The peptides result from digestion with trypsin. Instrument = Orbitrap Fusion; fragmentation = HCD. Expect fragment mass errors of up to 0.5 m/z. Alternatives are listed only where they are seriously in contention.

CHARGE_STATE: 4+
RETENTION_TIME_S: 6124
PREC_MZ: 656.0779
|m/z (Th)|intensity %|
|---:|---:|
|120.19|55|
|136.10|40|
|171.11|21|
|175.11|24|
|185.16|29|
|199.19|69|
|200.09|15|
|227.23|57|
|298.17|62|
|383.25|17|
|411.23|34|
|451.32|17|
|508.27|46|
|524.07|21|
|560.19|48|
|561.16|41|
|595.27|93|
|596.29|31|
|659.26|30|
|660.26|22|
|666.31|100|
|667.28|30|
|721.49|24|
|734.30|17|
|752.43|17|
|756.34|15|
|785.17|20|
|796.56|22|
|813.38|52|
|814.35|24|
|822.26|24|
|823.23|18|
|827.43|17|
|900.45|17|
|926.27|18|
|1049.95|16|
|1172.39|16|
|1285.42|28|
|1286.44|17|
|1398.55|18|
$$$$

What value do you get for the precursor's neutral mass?
(m/z − 1.00728) × 4 = 2620.282 Da.

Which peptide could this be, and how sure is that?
{"ILALIDGMVDHASDDELFASGYLR": "near certain"}

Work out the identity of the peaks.
y6 at 666.31 | y5 at 595.27 | a2 at 199.19 | b3 at 298.17 | b2 at 227.23 | F immonium at 120.19 | y7 at 813.38 | y4 at 508.27 | Y immonium at 136.10 | b4 at 411.23 | y5 isotope at 596.29 | y6 isotope at 667.28 | y11 at 1285.42 | y1 at 175.11 | y7 isotope at 814.35 | b8 at 827.43 | y11 isotope at 1286.44 | a4 at 383.25 | y3 at 451.32 | y19 2+ at 1049.95

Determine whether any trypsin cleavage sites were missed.
Missed sites: 0.

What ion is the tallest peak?
At m/z 666.31 the ion is y6, which denotes the last 6 residues (ASGYLR), charge 1+.

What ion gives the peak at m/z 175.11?
The peak at m/z 175.11 belongs to y1, i.e. the last residue (R), charge 1+.

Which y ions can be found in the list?
y1, y3, y4, y5, y6, y7, y11 and y19.